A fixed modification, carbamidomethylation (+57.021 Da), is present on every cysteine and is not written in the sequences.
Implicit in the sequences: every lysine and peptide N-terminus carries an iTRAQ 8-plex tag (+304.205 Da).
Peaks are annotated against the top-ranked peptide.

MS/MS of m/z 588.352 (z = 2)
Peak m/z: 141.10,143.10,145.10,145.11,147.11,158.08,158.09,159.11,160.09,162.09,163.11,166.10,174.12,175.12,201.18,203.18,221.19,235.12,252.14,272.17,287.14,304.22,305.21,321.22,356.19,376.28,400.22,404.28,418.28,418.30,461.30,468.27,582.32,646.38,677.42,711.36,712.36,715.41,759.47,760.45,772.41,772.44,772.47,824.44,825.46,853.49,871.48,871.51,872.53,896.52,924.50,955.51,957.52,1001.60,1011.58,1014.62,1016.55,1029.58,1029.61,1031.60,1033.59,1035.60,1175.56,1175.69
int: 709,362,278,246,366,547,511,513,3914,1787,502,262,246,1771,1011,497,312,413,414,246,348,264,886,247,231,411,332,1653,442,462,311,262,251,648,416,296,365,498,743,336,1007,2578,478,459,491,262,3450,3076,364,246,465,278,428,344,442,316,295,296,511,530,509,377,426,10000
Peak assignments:
175.12 y1 +R
715.41 y6
772.44 y7 +G
404.28 b1 +V
461.30 b2 +G
646.38 b4 +QG
759.47 b5 +L
1001.60 b7 +IE
158.09 y1-NH3
287.14 y2-NH3
400.22 y3-NH3
376.28 a1
Matches:
1) VGQGLIER (prob. 0.98)
Chemical formula: C44[13C]7H90N15[15N]O15
Calculated mass: 1174.6977 Da
Bond coverage: 5 of 7
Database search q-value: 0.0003
Protein's organism: Mus musculus
Neutral mass: 1174.689 Da
Order taken from the database: Q3-G4, I6-E7

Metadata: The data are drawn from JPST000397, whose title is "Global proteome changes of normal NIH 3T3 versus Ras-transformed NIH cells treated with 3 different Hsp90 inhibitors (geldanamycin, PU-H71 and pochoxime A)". Biological source: Mus musculus. Recorded for this sample: material: cultured fibroblast cells; time: 24 h treatment; medium: DMEM with 10% fetal bovine serum; mixed in run: normal NIH-3T3 and Ras-transformed NIH-3T3 cells treated with vehicle (DMSO), geldanamycin, PU-H71 or pochoxime A. Digestion protease: trypsin. The mass spectrometer was TripleTOF 5600.